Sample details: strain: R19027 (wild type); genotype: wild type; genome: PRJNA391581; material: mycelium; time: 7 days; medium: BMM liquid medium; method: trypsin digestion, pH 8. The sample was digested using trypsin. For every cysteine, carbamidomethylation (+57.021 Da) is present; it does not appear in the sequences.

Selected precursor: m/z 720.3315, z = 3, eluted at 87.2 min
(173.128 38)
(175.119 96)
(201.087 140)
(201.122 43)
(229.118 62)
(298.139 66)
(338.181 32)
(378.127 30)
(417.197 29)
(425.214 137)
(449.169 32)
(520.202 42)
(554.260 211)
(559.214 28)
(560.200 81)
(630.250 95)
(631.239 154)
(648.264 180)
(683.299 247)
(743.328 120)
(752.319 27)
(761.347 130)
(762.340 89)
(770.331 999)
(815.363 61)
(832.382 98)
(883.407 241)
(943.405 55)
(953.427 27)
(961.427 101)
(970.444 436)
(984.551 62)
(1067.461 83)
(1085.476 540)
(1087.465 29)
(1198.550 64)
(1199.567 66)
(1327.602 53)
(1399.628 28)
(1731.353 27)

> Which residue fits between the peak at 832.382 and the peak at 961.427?
Taking the difference yields 129.045, in agreement with glutamate (E), residue mass 129.043.

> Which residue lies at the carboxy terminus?
R, arginine.

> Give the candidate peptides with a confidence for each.
QAFDDAIAELDSLSEESYR
ID confidence: high

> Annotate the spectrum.
  173.128 internal SL-CO
  175.119 y1
  201.087 internal AE
  201.122 internal SL
  229.118 internal LD
  338.181 y2
  378.127 internal FDD
  417.197 internal SLSE
  425.214 y3
  449.169 internal AFDD
  554.260 y4
  559.214 b5-H2O
  560.200 b5-NH3
  630.250 b6-H2O
  631.239 b6-NH3
  648.264 b6
  683.299 y5
  743.328 b7-H2O
  752.319 y6-H2O
  761.347 b7
  770.331 y6
  815.363 b8-NH3
  832.382 b8
  883.407 y7
  943.405 b9-H2O
  953.427 y8-NH3
  961.427 b9
  970.444 y8
  1067.461 y9-H2O
  1085.476 y9
  1198.550 y10
  1327.602 y11

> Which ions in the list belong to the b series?
b6, b7, b8 and b9.

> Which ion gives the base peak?
The peak at m/z 770.331 is the ion y6, which here means the last 6 residues (SEESYR), charge 1+.

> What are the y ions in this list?
y1, y2, y3, y4, y5, y6, y7, y8, y9, y10 and y11.